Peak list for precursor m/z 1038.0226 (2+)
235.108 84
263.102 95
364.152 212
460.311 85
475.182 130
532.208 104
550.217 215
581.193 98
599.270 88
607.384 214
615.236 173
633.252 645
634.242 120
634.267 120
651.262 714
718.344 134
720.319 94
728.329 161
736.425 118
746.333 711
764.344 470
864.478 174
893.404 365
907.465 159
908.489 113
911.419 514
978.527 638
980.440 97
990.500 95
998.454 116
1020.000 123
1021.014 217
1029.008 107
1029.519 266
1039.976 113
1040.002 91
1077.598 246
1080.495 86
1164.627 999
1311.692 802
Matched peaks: 235.11 [a2] | 263.10 [b2] | 364.15 [b3] | 460.31 [y4] | 475.18 [b4-H2O] | 532.21 [b5-H2O] | 550.22 [b5] | 607.38 [y5] | 633.25 [b6-H2O] | 651.26 [b6] | 736.43 [y6] | 746.33 [b7-H2O] | 764.34 [b7] | 864.48 [y7] | 893.40 [b8-H2O] | 911.42 [b8] | 978.53 [y8] | 980.44 [b9-H2O] | 998.45 [b9] | 1029.01 [precursor-H2O++] | 1029.52 [precursor-NH3++] | 1077.60 [y9] | 1164.63 [y10] | 1311.69 [y11]
Candidate peptides:
1. DFTEGTLFSVNQEFSLIK (confidence 99%)
Modifications: none; Elemental formula: C95H143N21O31; Calculated mass: 2074.0259 Da; Mass error: +2.3 ppm; Cleavages seen: 12 of 17; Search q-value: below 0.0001; Order taken from the database: D1-F2, E4-G5, S15-K18

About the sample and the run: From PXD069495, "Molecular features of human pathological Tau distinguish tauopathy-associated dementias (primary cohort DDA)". Species of origin: Homo sapiens. Sample details: material: cerebral cortex; clinical group: chronic traumatic encephalopathy; extract: sarkosyl-insoluble fraction. The digest was prepared with trypsin. Instrument: timsTOF Pro.